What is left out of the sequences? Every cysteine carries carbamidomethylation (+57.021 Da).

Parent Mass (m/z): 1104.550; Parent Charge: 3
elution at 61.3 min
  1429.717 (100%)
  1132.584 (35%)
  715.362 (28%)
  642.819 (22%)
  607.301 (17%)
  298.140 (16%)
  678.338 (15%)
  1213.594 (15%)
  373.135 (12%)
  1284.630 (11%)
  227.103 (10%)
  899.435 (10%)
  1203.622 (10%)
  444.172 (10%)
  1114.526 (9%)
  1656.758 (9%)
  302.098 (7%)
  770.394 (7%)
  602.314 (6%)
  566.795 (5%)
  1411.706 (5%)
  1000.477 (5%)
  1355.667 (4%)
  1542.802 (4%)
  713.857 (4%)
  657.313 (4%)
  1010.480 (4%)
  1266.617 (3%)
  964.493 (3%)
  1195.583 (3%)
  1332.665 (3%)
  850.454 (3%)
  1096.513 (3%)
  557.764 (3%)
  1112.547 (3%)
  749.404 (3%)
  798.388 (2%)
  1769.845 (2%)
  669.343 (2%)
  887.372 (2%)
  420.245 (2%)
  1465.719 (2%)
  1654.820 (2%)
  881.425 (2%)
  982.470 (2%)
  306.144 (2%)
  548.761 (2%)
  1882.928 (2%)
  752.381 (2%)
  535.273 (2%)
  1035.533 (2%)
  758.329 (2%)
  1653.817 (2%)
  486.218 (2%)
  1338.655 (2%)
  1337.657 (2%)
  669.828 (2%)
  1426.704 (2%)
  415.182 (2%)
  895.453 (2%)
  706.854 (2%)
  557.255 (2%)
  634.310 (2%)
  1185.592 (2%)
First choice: TPETDLLETNVAAADDLIPEAPANTTLDTTAK (likely, 80%) or PTETDLLETNVAAADDLIPEAPANTTLDTTAK (long shot, 15%)
The order of two neighbouring residues is in doubt.
Peak assignments (first sequence): 1429.717: y14 | 1132.584: y11 | 715.362: y14^2 | 298.140: int(PEA) | 1213.594: b11 | 373.135: int(AADD) | 1284.630: b12 | 227.103: int(PE) | 899.435: b8 | 1203.622: y12 | 1114.526: b10 | 1656.758: b16 | 302.098: int(ADD) | 770.394: b7 | 602.314: y12^2 | 566.795: y11^2 | 1411.706: y14-H2O | 1000.477: b9 | 1355.667: b13 | 1542.802: y15 | 657.313: b6 | 1266.617: b12-H2O | 964.493: y9 | 1195.583: b11-H2O | 1332.665: y13 | 850.454: y8 | 1096.513: b10-H2O | 749.404: y7 | 1769.845: b17 | 669.343: int(PETDLL) | 420.245: y4 | 881.425: b8-H2O | 982.470: b9-H2O | 1882.928: b18 | 752.381: b7-H2O | 535.273: y5 | 1035.533: y10 | 1338.655: b13-H2O+i | 1337.657: b13-H2O | 1426.704: b14 | 415.182: int(ADDL) | 706.854: y14-NH3^2 | 1185.592: a11

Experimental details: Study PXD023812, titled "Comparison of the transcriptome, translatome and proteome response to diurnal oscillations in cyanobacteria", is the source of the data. Sample origin: Synechocystis sp. PCC 6803 substr. GT-I. Protease for the digest: trypsin. Note that the data were acquired on Q Exactive HF with HCD fragmentation.